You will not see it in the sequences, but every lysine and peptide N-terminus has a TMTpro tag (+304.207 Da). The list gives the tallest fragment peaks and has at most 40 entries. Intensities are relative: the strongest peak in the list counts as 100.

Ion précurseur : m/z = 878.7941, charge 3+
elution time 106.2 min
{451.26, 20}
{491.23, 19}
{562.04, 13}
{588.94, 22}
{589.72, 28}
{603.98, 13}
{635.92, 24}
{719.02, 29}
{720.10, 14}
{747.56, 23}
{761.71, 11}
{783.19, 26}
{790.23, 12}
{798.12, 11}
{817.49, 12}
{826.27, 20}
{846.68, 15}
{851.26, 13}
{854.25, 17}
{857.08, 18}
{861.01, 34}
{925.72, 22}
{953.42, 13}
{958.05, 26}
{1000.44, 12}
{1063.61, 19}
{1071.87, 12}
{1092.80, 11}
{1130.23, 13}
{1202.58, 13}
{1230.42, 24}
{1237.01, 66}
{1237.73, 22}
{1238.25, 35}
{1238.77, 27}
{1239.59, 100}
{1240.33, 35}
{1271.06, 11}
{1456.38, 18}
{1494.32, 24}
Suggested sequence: ADHLLANTPADVEEAM(ox)GQK (prob. 99%)
Modifications: oxidation on M16; Chemical formula: C100[13C]14H186N26[15N]4O38S; Calculated monoisotopic mass: 2633.3616 Da; Precursor mass error: -0.4 ppm; Share of listed intensity explained: 22%; Cleavages seen: 7 of 18; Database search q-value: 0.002; Neutral mass: 2633.360 Da
Ions assigned:
ion	m/z
y4+	783.19
y11++ or y18-H2O+++	747.56
y1+	451.26
b13++ or a5+	826.27
b2+	491.23
y5+ or b5+	854.25
y18++	1130.23
b13-H2O++	817.49
b16++	1000.44
b12++	761.71
y12++	798.12
b18++	1092.80

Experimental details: Taxon: Bacillus phage SPO1. Sample conditions: material: phage-infected cell lysate; extract: soluble protein after heat treatment (PISA); multiplexed conditions: buffer control, 3′3′-cGAMP 200 µM, 3′3′-cGG 200 µM; heat gradient 48–58 °C. Enzyme used for proteolysis: trypsin. Measured on Orbitrap Eclipse (CID). Fragment m/z values are accurate only to about 0.5.